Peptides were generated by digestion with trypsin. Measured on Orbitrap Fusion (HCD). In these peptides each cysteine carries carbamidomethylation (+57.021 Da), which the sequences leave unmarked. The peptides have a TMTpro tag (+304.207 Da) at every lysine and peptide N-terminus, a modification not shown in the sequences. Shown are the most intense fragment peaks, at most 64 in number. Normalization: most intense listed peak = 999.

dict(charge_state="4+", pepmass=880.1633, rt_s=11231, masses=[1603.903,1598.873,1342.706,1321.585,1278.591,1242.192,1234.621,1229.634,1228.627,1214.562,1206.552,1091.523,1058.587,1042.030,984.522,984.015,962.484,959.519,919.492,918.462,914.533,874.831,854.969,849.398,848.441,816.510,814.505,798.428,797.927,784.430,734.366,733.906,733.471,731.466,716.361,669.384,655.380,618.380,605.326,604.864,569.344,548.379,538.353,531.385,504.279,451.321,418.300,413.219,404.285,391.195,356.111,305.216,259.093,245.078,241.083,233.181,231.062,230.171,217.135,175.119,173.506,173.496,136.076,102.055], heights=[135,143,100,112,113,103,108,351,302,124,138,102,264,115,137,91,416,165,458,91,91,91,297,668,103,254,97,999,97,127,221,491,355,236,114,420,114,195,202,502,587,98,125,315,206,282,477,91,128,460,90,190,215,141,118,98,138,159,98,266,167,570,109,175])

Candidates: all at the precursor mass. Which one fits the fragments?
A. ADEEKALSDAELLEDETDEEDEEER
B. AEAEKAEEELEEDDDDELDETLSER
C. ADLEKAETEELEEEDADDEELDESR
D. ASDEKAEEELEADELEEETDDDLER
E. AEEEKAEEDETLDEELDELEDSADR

Candidate B.

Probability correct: 99%
Peaks accounted for: 175.119 y1 | 391.195 y3 | 504.279 y4 | 605.326 y5 | 734.366 y6 | 849.398 y7 | 962.484 y8 | 1091.523 y9 | 1206.552 y10 | 1321.585 y11 | 569.344 b5++ | 604.864 b6++ | 669.384 b7++ | 733.906 b8++ | 798.428 b9++ | 854.969 b10++ | 919.492 b11++ | 984.015 b12++ | 1278.591 b17++ | 716.361 y6-H2O | 231.062 DD internal | 241.083 EE-H2O internal | 245.078 ED internal | 259.093 EE internal | 102.055 immonium E | 305.216 whole tag | 984.522 b12++ isotope